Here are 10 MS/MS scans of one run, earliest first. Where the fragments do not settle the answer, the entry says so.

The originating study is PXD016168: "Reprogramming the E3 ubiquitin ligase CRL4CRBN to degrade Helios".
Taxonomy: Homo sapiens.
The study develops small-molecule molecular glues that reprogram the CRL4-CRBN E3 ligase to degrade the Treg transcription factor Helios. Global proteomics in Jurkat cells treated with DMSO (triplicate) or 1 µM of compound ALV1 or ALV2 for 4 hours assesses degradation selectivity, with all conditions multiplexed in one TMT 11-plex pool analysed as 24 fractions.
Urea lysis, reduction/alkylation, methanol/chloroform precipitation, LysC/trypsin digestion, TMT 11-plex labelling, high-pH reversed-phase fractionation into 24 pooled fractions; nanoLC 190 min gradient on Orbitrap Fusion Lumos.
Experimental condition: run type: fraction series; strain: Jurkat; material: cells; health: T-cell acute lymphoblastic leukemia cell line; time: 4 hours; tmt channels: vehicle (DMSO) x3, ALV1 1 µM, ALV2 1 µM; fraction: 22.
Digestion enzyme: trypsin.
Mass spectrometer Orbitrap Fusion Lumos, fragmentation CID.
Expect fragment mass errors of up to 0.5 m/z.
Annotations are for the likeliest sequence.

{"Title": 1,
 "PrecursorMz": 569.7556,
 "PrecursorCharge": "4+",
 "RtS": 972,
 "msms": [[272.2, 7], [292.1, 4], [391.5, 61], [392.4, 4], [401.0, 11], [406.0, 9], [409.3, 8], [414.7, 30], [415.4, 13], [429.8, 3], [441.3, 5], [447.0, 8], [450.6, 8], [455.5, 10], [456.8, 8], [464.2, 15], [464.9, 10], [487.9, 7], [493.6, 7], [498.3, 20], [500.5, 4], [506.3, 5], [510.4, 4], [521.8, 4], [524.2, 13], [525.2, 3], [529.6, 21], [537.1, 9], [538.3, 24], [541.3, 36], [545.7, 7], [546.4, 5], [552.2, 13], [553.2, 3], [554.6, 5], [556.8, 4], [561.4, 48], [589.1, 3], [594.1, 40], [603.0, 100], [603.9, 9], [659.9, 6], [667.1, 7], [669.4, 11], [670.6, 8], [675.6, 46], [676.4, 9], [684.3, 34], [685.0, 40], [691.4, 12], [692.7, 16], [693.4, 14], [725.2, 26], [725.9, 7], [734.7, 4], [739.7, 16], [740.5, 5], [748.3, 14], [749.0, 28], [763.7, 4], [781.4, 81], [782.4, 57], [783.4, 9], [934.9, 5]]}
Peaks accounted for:
| m/z | ion |
|---|---|
| 272.2 | y_2 |
| 409.3 | y_3 |
| 414.7 | b_6++ |
| 464.2 | b_7++ |
| 506.3 | y_4-H2O |
| 524.2 | y_4 |
| 525.2 | y_4 M+1 |
| 529.6 | y_12+++ |
| 537.1 | y_8++ or b_8-H2O++ |
| 545.7 | b_8++ |
| 594.1 | y_9++ |
| 603.0 | b_9++ |
| 675.6 | y_10++ |
| 684.3 | y_5 |
| 691.4 | b_5 |
| 725.2 | y_11++ |
| 748.3 | b_11++ |
| 781.4 | y_6 |
Call: (tmt)-DGSSN(deam)HVYNYQPC(cam)DHPR 0.90
Precursor error: +0.8 ppm; Bond coverage: 10 of 16; Species: Homo sapiens

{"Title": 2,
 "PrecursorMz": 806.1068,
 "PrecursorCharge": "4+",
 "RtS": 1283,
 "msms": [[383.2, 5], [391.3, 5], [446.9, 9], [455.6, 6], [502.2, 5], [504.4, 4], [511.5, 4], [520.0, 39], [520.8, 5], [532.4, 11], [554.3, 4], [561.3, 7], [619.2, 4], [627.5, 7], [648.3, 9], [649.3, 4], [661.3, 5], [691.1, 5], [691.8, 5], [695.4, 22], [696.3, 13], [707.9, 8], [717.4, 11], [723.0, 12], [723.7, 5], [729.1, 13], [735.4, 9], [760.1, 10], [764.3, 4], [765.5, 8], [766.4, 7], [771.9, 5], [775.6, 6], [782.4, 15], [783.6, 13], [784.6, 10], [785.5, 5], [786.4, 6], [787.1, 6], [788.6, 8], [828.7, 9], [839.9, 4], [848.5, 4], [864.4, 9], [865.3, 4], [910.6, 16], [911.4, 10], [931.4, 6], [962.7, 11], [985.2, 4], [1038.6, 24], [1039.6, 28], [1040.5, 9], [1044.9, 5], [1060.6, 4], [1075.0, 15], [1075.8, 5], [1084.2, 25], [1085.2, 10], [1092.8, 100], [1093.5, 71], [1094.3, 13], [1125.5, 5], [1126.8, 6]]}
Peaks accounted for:
| m/z | ion |
|---|---|
| 520.0 | b_7++ |
| 532.4 | b_3 |
| 561.3 | y_6 |
| 648.3 | y_7 |
| 649.3 | y_7 M+1 |
| 695.4 | b_4 |
| 696.3 | b_4 M+1 |
| 717.4 | y_8-H2O |
| 735.4 | y_8 |
| 765.5 | b_5-NH3 |
| 782.4 | b_5 |
| 864.4 | y_9 |
| 865.3 | y_9 M+1 |
| 910.6 | b_6 |
| 911.4 | b_6 M+1 |
| 962.7 | y_18++ |
| 1038.6 | b_7 |
| 1092.8 | y_20++ |
| 1125.5 | y_11 |
Call: (tmt)-QSSYSQQPYNN(deam)QGQQQNM(ox)ESSGSQGGR 0.30; alternatively (tmt)-QSSYSQQPYN(deam)NQGQQQNM(ox)ESSGSQGGR 0.30; alternatively (tmt)-QSSYSQQ(deam)PYNNQGQQQNM(ox)ESSGSQGGR 0.10; alternatively (tmt)-QSSYSQQPYNNQ(deam)GQQQNM(ox)ESSGSQGGR 0.05
The peaks do not settle the modification site.

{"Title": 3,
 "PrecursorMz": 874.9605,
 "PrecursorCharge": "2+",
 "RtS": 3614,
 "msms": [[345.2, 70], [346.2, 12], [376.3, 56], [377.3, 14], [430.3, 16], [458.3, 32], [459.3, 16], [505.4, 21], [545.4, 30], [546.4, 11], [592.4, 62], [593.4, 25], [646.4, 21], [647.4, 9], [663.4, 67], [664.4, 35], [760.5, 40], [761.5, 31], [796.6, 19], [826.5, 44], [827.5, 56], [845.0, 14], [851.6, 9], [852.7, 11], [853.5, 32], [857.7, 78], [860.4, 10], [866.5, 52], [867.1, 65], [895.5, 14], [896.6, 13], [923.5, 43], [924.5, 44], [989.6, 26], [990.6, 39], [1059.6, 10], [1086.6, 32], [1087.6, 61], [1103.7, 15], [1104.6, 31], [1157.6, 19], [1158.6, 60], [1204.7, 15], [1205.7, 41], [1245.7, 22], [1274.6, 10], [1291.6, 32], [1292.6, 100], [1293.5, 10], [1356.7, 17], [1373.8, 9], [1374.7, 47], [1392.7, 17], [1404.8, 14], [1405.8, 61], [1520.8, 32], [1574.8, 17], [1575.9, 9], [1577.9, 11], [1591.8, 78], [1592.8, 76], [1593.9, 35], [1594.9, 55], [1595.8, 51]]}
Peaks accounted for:
| m/z | ion |
|---|---|
| 345.2 | b_1 |
| 376.3 | y_1 |
| 377.3 | y_1 M+1 |
| 430.3 | a_2 |
| 458.3 | b_2 |
| 505.4 | y_2 |
| 545.4 | b_3 |
| 546.4 | b_3 M+1 |
| 592.4 | y_3 |
| 593.4 | y_3 M+1 |
| 646.4 | b_4 |
| 647.4 | b_4 M+1 |
| 663.4 | y_4 |
| 664.4 | y_4 M+1 |
| 760.5 | b_5 |
| 826.5 | y_5 |
| 895.5 | a_6 |
| 923.5 | b_6 |
| 989.6 | y_6 |
| 1086.6 | b_7 |
| 1103.7 | y_7 |
| 1157.6 | b_8 |
| 1204.7 | y_8 |
| 1274.6 | y_9-NH3 |
| 1291.6 | y_9 |
| 1356.7 | b_10-NH3 |
| 1373.8 | b_10 |
| 1404.8 | y_10 |
Call: (tmt)-DISTNYYASQ(deam)K(tmt) 0.98
Precursor error: +1.7 ppm; Bond coverage: 10 of 10; Species: Homo sapiens

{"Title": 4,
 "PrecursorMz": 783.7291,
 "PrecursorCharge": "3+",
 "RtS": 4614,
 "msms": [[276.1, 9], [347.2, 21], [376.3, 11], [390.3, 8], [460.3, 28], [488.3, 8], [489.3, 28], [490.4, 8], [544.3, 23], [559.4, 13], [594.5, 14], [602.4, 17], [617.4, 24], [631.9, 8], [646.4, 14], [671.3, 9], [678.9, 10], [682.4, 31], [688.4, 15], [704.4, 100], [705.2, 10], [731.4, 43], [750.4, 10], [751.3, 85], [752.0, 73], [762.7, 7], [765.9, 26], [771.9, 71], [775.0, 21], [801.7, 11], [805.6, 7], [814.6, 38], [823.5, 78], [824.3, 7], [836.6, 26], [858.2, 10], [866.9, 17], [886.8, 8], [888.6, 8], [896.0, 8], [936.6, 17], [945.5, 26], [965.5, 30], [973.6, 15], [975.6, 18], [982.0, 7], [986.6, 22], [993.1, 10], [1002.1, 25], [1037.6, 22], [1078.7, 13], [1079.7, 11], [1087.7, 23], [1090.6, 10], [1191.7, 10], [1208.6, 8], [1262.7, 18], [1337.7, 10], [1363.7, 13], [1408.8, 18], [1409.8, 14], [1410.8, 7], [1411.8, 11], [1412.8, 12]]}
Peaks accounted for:
| m/z | ion |
|---|---|
| 276.1 | y_2 |
| 347.2 | y_3 |
| 460.3 | y_4 |
| 488.3 | y_9++ or a_3 |
| 559.4 | y_5 |
| 617.4 | b_4 |
| 631.9 | y_12++ |
| 678.9 | b_12-H2O++ |
| 682.4 | y_13++ |
| 688.4 | y_6 |
| 704.4 | b_5 |
| 705.2 | b_5 M+1 |
| 731.4 | b_13++ |
| 765.9 | b_14-H2O++ or y_15-H2O++ |
| 775.0 | y_15++ or b_14++ |
| 814.6 | y_16-H2O++ |
| 823.5 | y_16++ |
| 866.9 | y_17++ |
| 888.6 | y_8 |
| 896.0 | b_16++ |
| 936.6 | b_17-H2O++ |
| 945.5 | b_17++ |
| 975.6 | y_9 |
| 986.6 | b_8 |
| 993.1 | b_18-H2O++ |
| 1002.1 | b_18++ |
| 1037.6 | b_19++ |
| 1087.7 | b_9 |
| 1090.6 | y_10 |
| 1262.7 | y_12 |
| 1363.7 | y_13 |
Call: (tmt)-SQATSPGQTN(deam)GDSSLEVLATR 0.95
Precursor error: -0.2 ppm; Bond coverage: 12 of 20; Species: Homo sapiens

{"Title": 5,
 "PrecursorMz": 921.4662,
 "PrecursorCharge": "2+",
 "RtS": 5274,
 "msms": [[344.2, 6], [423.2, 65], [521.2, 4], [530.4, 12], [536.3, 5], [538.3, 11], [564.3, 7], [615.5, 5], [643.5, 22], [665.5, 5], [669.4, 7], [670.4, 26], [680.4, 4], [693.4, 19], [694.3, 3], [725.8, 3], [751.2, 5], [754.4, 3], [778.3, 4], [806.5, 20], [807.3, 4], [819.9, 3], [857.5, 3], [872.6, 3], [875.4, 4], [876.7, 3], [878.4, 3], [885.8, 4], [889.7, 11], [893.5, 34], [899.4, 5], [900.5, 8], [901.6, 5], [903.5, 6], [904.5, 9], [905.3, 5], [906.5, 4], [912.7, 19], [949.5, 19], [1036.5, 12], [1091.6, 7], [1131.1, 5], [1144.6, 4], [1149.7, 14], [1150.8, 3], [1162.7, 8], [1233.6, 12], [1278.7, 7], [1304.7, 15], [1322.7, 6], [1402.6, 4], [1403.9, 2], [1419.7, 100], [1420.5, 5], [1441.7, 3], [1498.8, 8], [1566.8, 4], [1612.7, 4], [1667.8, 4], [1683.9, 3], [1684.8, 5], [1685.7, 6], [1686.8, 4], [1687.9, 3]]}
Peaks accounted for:
| m/z | ion |
|---|---|
| 344.2 | b_1 |
| 423.2 | y_3 |
| 521.2 | y_4-NH3 |
| 536.3 | a_3 |
| 538.3 | y_4 |
| 564.3 | b_3 |
| 665.5 | a_4 |
| 680.4 | y_6 |
| 693.4 | b_4 |
| 694.3 | b_4 M+1 |
| 806.5 | b_5 |
| 807.3 | b_5 M+1 |
| 875.4 | b_6-H2O |
| 893.5 | b_6 |
| 912.7 | precursor-H2O++ |
| 949.5 | y_9 |
| 1036.5 | y_10 |
| 1091.6 | b_8 |
| 1144.6 | b_9-H2O |
| 1149.7 | y_11 |
| 1150.8 | y_11 M+1 |
| 1162.7 | b_9 |
| 1233.6 | b_10 |
| 1278.7 | y_12 |
| 1304.7 | b_11 |
| 1402.6 | b_12-NH3 |
| 1419.7 | b_12 |
| 1441.7 | y_13 |
| 1498.8 | y_14 |
| 1566.8 | b_13 |
| 1667.8 | b_14 |
Call: (tmt)-NGYELSPTAAAN(deam)FTR 0.99
Precursor error: +1.1 ppm; Bond coverage: 13 of 14; Species: Homo sapiens

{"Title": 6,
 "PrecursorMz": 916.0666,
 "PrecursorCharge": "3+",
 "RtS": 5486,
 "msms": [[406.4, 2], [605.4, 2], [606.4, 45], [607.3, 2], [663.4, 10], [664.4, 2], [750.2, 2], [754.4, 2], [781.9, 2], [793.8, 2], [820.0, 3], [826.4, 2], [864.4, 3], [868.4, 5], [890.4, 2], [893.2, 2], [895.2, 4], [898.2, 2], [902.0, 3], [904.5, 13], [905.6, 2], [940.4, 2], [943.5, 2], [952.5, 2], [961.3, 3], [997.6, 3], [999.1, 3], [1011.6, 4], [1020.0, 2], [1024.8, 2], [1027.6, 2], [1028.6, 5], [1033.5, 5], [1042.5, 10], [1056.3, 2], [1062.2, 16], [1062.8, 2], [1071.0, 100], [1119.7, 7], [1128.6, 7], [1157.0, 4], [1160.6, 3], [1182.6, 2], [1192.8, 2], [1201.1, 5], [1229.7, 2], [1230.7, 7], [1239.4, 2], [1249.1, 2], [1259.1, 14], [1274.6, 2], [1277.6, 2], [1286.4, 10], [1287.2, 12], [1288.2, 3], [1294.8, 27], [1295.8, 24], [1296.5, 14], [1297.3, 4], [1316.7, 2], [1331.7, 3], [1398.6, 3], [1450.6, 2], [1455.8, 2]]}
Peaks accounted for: nothing assigned
Call: unknown

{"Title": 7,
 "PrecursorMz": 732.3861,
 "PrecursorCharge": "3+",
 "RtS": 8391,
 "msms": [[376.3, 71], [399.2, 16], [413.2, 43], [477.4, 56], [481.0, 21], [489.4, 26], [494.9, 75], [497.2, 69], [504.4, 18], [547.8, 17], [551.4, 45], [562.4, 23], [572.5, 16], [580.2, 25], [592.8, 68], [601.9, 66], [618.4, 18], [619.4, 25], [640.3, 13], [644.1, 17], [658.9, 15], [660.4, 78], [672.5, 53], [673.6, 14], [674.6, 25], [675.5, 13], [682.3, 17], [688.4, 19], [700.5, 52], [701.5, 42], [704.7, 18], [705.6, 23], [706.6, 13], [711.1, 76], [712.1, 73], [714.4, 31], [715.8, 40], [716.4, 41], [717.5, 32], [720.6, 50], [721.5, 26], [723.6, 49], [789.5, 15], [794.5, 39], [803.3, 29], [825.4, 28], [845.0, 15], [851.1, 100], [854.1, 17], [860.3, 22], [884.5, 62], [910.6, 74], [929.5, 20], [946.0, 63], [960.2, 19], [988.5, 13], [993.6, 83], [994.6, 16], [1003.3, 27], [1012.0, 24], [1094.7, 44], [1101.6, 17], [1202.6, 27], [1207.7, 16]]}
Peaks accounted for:
| m/z | ion |
|---|---|
| 376.3 | y_1 |
| 413.2 | b_5++ |
| 489.4 | y_2 |
| 494.9 | b_6++ |
| 547.8 | y_7++ |
| 551.4 | b_7++ |
| 601.9 | b_8++ |
| 618.4 | y_3 |
| 688.4 | b_4 |
| 715.8 | b_10++ |
| 789.5 | b_11++ |
| 825.4 | b_5 |
| 845.0 | b_12-H2O++ |
| 854.1 | b_12++ |
| 910.6 | b_13++ |
| 988.5 | b_6 |
| 993.6 | y_6 |
| 994.6 | y_6 M+1 |
| 1094.7 | y_7 |
| 1101.6 | b_7 |
| 1202.6 | b_8 |
| 1207.7 | y_8 |
Call: (tmt)-IC(cam)ANHYITPMM(ox)ELK(tmt) 0.60; alternatively (tmt)-IC(cam)ANHYITPM(ox)MELK(tmt) 0.35
The peaks do not settle the modification site.
Species: Homo sapiens

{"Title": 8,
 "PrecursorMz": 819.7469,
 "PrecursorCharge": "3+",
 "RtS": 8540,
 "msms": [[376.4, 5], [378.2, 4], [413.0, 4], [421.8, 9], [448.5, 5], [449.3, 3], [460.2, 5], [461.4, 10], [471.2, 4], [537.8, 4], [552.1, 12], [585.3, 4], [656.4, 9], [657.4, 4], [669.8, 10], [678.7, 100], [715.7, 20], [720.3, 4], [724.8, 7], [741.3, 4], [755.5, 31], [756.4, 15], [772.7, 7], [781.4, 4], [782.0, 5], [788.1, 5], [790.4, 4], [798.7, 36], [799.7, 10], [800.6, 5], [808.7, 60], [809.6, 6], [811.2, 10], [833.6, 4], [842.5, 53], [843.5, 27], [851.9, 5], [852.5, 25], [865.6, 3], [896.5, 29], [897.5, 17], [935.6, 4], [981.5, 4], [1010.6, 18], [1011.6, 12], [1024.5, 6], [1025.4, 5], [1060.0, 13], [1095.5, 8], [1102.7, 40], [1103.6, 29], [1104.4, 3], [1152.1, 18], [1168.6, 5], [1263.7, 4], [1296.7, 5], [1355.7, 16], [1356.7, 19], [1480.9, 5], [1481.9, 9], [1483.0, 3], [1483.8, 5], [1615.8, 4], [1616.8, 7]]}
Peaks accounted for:
| m/z | ion |
|---|---|
| 421.8 | b_8++ |
| 552.1 | b_10++ |
| 585.3 | b_5 |
| 656.4 | b_6 |
| 657.4 | b_6 M+1 |
| 678.7 | y_13++ |
| 715.7 | b_13-H2O++ |
| 755.5 | b_7 |
| 756.4 | b_7 M+1 |
| 808.7 | y_15++ |
| 842.5 | b_8 |
| 843.5 | b_8 M+1 |
| 896.5 | y_9 |
| 897.5 | y_9 M+1 |
| 1010.6 | y_10 |
| 1011.6 | y_10 M+1 |
| 1095.5 | b_21++ |
| 1102.7 | b_10 |
| 1103.6 | b_10 M+1 |
| 1355.7 | y_13 |
| 1615.8 | y_15 |
Call: (tmt)-GGPGSAVSPYPTFNPSSDVAALH 0.90
Precursor error: +0.6 ppm; Bond coverage: 8 of 22; Species: Homo sapiens

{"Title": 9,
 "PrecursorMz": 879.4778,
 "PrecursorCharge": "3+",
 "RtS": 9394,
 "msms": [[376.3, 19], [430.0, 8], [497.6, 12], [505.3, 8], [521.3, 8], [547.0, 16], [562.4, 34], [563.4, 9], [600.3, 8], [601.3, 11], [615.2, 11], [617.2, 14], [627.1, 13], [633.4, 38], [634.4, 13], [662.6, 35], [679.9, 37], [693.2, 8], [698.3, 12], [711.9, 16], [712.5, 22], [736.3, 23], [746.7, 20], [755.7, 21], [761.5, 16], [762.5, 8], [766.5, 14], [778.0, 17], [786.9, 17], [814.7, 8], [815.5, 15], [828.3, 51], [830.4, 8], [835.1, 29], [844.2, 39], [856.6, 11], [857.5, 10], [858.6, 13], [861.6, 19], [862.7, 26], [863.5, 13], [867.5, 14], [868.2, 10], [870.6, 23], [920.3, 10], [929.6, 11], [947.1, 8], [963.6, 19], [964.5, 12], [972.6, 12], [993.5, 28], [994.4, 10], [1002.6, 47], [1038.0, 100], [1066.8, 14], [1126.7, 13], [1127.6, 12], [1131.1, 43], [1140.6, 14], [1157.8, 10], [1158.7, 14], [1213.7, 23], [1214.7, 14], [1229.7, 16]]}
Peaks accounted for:
| m/z | ion |
|---|---|
| 376.3 | y_1 |
| 497.6 | b_7++ |
| 505.3 | y_2 |
| 547.0 | b_8++ |
| 562.4 | y_3 |
| 563.4 | y_3 M+1 |
| 627.1 | b_9++ |
| 633.4 | y_4 |
| 634.4 | y_4 M+1 |
| 662.6 | b_10++ |
| 711.9 | b_11++ |
| 755.7 | b_12++ |
| 761.5 | y_5 |
| 762.5 | y_5 M+1 |
| 963.6 | y_7 |
| 964.5 | y_7 M+1 |
| 1038.0 | b_17++ |
| 1126.7 | y_8 |
| 1127.6 | y_8 M+1 |
| 1213.7 | y_9 |
| 1214.7 | y_9 M+1 |
Call: (tmt)-EIGTHILVC(cam)AVSYTTQAGEK(tmt) isolated at M+1 0.60; alternatively (tmt)-EIGTHILVC(cam)AVSYTTQ(deam)AGEK(tmt) 0.40
A deamidated peptide is hard to tell from a heavier isotope of the unmodified one.
Species: Homo sapiens

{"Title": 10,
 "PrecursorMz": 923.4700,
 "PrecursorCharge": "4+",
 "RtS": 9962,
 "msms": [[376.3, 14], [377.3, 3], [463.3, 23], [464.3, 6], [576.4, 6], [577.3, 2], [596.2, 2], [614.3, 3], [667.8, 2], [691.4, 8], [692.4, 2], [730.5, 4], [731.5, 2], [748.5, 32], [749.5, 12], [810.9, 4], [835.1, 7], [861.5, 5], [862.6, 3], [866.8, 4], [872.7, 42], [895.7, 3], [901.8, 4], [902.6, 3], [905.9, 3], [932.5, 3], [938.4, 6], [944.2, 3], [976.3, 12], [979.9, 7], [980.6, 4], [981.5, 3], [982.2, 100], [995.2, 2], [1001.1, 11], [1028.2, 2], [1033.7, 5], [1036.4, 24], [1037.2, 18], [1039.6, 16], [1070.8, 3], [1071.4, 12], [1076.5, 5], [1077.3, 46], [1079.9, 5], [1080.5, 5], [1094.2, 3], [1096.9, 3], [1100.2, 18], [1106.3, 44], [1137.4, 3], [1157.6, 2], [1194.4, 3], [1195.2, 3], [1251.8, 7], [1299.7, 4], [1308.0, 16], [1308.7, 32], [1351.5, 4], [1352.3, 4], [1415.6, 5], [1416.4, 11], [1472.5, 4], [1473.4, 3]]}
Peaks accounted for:
| m/z | ion |
|---|---|
| 376.3 | y_1 |
| 377.3 | y_1 M+1 |
| 463.3 | y_2 |
| 464.3 | y_2 M+1 |
| 576.4 | y_3 |
| 691.4 | y_4 |
| 692.4 | y_4 M+1 |
| 730.5 | y_5-H2O |
| 748.5 | y_5 |
| 749.5 | y_5 M+1 |
| 861.5 | y_6 |
| 862.6 | y_6 M+1 |
| 932.5 | b_6 |
| 1036.4 | b_16++ |
| 1308.0 | b_21++ |
| 1351.5 | b_10 |
Call: (tmt)-AM(ox)EQINSC(cam)TALQHLDLSDNNISQIGDLSK(tmt) isolated at M+1 0.25; alternatively (tmt)-AM(ox)EQIN(deam)SC(cam)TALQHLDLSDNNISQIGDLSK(tmt) 0.25; alternatively (tmt)-AM(ox)EQINSC(cam)TALQ(deam)HLDLSDNNISQIGDLSK(tmt) 0.20; alternatively (tmt)-AM(ox)EQINSC(cam)TALQHLDLSDN(deam)NISQIGDLSK(tmt) 0.10
A deamidated peptide is hard to tell from a heavier isotope of the unmodified one.
Species: Homo sapiens